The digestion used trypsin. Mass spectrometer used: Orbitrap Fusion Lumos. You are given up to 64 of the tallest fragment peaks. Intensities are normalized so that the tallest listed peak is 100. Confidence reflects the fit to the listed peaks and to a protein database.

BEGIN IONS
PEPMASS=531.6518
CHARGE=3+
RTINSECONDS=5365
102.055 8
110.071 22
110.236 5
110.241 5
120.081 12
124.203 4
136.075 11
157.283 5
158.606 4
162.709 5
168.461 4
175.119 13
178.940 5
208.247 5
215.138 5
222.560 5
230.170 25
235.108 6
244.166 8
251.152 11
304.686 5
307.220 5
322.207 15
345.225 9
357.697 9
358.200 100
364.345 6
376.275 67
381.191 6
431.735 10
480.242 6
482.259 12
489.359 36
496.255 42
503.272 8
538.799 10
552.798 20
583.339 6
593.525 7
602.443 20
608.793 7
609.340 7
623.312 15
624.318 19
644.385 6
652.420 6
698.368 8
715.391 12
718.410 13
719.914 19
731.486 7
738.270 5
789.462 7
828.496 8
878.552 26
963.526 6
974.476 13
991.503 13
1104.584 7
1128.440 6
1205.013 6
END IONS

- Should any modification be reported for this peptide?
  Yes, it has a TMT 6/10/11-plex tag on the N-terminus and a TMT 6/10/11-plex tag on K9.

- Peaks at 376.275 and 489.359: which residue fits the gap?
  Observed difference: 113.084. Matching residue: leucine or isoleucine (L/I). Residue mass: 113.084.

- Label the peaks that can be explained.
  - 376.275: y1 +K(tmt)
- 489.359: y2 +I
- 602.443: y3 +L
- 731.486: y4 +E
- 878.552: y5 +F
- 251.152: b2(2+) +(tmt)-RD
- 715.391: b4 +VD
- 358.200: b4(2+)
- 431.735: b5(2+) +F
- 991.503: b6 +E
- 496.255: b6(2+)
- 1104.584: b7 +L
- 552.798: b7(2+)
- 609.340: b8(2+) +I
- 583.339: b3-NH3
- 698.368: b4-NH3
- 974.476: b6-NH3
- 102.055: immonium E
- 120.081: immonium F
- 230.170: intact tag

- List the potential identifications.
  (tmt)-RDVDFELIK(tmt)
Confidence: 0.99

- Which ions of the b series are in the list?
  b2, b4, b5, b6, b7 and b8.

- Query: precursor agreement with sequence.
  By calculation the m/z is 531.6519, which means an error of -0.2 ppm.

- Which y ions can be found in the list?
  y1, y2, y3, y4 and y5.